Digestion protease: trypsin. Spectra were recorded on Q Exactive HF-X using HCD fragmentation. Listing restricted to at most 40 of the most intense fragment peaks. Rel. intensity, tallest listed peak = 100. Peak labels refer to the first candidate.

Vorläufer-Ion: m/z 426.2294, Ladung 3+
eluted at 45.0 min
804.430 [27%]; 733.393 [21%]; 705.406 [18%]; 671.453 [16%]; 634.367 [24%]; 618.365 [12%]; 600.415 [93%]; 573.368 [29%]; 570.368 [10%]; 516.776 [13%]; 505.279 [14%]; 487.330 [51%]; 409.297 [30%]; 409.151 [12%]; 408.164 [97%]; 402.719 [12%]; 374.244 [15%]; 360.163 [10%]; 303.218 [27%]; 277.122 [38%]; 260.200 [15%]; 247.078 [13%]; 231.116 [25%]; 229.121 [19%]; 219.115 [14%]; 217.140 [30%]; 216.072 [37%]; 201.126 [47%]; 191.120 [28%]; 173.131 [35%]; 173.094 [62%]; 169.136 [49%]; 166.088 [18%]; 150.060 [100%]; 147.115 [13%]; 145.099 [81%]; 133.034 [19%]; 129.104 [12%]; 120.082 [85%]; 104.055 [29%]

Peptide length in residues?
The peptide has 11 residues.

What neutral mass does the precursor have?
Applying (m/z − 1.00728) × 3 yields 1275.666 Da.

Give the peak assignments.
mz,ion
303.218,y2 +KR
505.279,y4 +SD
618.365,y5 +I
733.393,y6 +D
804.430,y7 +A
402.719,y7^2+
516.776,y9^2+ +DL
360.163,b3 +LMD
217.140,a2
104.055,Imm-M

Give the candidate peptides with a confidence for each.
LMDLADISDKR
ID confidence: high
Probable second peptide in the scan: FAM(+15.99)IGLGK, charge 2, m/z 426.74; its peaks: y1 147.115, b2 219.115, y4 374.244, y5 487.330, y6 634.367, y7 705.406